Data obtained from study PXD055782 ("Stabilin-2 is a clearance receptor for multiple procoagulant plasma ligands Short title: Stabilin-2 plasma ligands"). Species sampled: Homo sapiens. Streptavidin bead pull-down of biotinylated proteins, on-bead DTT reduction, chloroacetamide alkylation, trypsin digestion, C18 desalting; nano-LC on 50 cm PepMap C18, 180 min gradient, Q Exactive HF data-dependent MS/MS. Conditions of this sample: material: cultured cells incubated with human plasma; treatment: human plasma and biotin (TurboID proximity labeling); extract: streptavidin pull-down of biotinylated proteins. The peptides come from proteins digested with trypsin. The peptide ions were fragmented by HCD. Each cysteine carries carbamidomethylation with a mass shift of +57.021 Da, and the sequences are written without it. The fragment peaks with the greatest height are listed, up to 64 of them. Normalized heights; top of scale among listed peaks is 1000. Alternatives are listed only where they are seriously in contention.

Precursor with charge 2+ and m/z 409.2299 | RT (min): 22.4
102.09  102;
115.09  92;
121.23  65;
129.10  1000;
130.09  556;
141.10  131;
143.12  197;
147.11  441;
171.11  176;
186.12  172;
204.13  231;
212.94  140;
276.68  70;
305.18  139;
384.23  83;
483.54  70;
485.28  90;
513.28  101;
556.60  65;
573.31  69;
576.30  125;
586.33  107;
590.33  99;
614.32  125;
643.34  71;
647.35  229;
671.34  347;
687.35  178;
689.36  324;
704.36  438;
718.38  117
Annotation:
| m/z | ion |
|---|---|
| 147.11 | y1 +K |
| 204.13 | y2 +G |
| 305.18 | y3 +T |
| 590.33 | y5 +RE |
| 704.36 | y6 +N |
| 384.23 | b3 +LNR |
| 513.28 | b4 +E |
| 614.32 | b5 +T |
| 671.34 | b6 +G |
| 129.10 | y1-H2O |
| 130.09 | y1-NH3 |
| 186.12 | y2-H2O |
| 687.35 | y6-NH3 |
| 485.28 | a4 |
| 586.33 | a5 |
Best hit: LNRETGK
Confidence: 0.99
Calculated mass: 816.4454 Da
Precursor error: -0.1 ppm
Share of listed intensity explained: 67%
Bond coverage: 6 of 6
Protein: E3 ubiquitin-protein ligase RBBP6 (RBBP6, Q7Z6E9)
Location: 1211-1217
Protein's organism: Homo sapiens
Precursor neutral mass: 816.445 Da
Residues whose order the peaks leave open: none